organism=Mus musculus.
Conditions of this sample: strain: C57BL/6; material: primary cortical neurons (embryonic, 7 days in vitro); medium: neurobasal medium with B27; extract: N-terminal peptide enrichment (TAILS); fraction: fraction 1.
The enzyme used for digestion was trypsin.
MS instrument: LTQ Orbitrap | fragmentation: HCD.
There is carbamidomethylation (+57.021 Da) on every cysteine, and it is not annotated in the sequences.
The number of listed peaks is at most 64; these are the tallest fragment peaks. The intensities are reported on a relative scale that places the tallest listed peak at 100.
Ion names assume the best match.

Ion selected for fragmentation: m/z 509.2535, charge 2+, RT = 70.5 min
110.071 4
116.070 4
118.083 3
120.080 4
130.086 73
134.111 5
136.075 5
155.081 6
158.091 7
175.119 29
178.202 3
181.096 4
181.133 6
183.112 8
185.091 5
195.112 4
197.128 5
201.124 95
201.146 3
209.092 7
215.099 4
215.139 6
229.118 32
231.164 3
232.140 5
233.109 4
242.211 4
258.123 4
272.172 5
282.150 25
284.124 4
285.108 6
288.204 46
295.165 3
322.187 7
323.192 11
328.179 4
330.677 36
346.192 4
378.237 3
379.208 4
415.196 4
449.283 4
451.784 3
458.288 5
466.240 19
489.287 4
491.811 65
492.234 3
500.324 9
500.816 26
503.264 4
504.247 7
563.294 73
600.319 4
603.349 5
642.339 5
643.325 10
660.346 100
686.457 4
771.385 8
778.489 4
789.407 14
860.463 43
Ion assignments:
y6: 660.346
a2: 201.124
y5: 563.294
y6^2+: 330.677
b2: 229.118
y1: 175.119
y5^2+: 282.150
y4: 466.240
y6-NH3: 643.325
y7-H2O: 771.385
y1-NH3: 158.091
internal-PS: 185.091
y6-H2O: 642.339
y2: 232.140
immonium F: 120.080
y3: 379.208
internal-PP: 195.112
Leading candidate: DLEPPSFGR (99%)
Modifications: none
Formula: C45H68N12O15
Calculated monoisotopic mass: 1016.4927 Da
Error: -0.3 ppm
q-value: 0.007
From protein: TSC22 domain family protein 4 (Tsc22d4, Q9EQN3)
Protein's organism: Mus musculus
Precursor neutral mass: 1016.492 Da